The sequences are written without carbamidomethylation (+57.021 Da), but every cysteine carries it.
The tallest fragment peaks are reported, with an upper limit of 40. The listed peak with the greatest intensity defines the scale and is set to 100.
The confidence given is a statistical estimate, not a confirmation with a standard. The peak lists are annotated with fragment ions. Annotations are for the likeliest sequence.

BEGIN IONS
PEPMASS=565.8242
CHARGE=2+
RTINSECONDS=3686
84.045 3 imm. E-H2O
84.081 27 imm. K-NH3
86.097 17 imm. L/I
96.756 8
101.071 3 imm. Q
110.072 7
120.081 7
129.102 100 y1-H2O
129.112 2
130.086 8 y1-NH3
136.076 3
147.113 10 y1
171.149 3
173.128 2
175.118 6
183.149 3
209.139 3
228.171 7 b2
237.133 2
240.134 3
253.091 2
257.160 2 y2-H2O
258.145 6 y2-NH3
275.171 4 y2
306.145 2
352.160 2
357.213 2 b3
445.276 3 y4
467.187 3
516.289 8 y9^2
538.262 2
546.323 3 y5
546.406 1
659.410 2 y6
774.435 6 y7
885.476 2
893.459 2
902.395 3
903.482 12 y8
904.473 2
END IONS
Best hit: VKEDITGLQK
Est. probability: 0.99
Modified residues: none; Error: -0.4 ppm; Protein: Translin (TRIADDRAFT_20923, B3RQE4)

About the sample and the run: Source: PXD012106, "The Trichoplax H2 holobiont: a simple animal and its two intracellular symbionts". Species: Trichoplax sp. H2. Sample details: material: whole animals. Proteins were digested with trypsin. Run on Q Exactive, fragmented with HCD.